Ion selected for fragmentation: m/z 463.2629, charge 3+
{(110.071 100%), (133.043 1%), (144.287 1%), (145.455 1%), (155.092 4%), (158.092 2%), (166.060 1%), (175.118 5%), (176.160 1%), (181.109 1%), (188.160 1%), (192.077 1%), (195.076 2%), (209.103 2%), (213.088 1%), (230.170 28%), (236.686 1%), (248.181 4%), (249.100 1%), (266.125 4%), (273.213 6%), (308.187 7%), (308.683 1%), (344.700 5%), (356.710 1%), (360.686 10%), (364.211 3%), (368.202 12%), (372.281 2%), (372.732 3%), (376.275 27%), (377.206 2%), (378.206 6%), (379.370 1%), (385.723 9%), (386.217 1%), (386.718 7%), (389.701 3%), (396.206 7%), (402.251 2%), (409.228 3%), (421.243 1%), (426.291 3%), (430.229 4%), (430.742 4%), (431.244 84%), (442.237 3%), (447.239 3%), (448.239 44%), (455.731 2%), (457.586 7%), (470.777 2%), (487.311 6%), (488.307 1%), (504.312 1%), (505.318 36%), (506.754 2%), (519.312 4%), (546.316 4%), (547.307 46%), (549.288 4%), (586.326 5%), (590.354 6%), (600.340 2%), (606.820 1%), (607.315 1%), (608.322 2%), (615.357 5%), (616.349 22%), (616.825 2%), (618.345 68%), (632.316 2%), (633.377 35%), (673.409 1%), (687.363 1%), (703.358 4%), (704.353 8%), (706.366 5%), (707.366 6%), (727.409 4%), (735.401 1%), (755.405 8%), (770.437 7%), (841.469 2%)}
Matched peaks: 376.275: y1 +K[+229.1629], 505.318: y2 +E, 633.377: y3 +Q, 770.437: y4 +H, 385.723: y4++, 841.469: y5 +A, 421.243: y5++, 470.777: y6++ +V, 448.239: b1 +[+229.1629]-W[+31.9898], 547.307: b2 +V, 618.345: b3 +A, 755.405: b4 +H, 378.206: b4++, 442.237: b5++ +Q, 506.754: b6++ +E, 487.311: y2-H2O, 615.357: y3-H2O, 616.349: y3-NH3, 308.187: y3-H2O++, 308.683: y3-NH3++, 377.206: y4-NH3++, 600.340: b3-H2O, 519.312: a2, 590.354: a3, 727.409: a4, 457.586: parent-NH3+++, 181.109: AH-CO internal, 209.103: AH internal, 266.125: HQ internal, 110.071: imm(H), 230.170: whole tag
Possible peptides:
1. [+229.1629]-W[+31.9898]VAHQEK[+229.1629] 90%
Mods: a TMT 6/10/11-plex tag on the N-terminus, dioxidation on W1 and a TMT 6/10/11-plex tag on K7 | Monoisotopic mass: 1386.7661 Da | Cleavages seen: 6 of 6 | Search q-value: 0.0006 | Organism: Homo sapiens | Order not shown by the fragments: none

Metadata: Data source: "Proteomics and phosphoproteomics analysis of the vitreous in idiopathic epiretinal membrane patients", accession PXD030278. Species of origin: Homo sapiens. Conditions of this sample: material: vitreous humor. Peptides were produced with trypsin as the protease. MS/MS on Orbitrap Exploris 480, fragmentation by HCD.